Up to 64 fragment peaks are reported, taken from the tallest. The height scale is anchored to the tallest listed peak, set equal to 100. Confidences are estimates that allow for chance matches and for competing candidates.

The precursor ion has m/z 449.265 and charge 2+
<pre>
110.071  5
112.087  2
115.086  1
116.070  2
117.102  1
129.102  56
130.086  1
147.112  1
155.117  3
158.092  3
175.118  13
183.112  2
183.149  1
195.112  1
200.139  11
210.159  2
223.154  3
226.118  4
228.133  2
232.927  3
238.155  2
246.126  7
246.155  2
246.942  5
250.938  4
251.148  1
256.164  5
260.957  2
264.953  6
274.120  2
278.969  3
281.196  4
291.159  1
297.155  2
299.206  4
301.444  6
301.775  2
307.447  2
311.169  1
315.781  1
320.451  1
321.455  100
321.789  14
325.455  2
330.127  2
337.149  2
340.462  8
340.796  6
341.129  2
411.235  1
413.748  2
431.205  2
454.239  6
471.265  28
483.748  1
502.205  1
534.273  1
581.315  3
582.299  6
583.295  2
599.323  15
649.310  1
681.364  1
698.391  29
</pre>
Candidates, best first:
1) AKVQPQAR: confident
Modified residues: none; Chemical formula: C38H68N14O11; Intensity explained: 31%; Species: Homo sapiens
Peak annotations: imm(R-NH3) at 112.087 | y1-NH3 at 158.092 | y1 at 175.118 | b2-NH3 at 183.112 | b2 at 200.139 | y2 at 246.155 | b3-H2O at 281.196 | int PQA at 297.155 | b3 at 299.206 | y7++ at 413.748 | y4-NH3 at 454.239 | y4 at 471.265 | y5-NH3 at 582.299 | y5 at 599.323 | y6-NH3 at 681.364 | y6 at 698.391

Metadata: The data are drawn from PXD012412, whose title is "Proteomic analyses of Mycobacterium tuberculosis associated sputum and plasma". Organisms in this study: Mycobacterium tuberculosis and Homo sapiens. Sample conditions: material: blood plasma; extract: FASP tryptic digest. The digestion used trypsin. The measurements used Q Exactive as the mass spectrometer and HCD for fragmentation.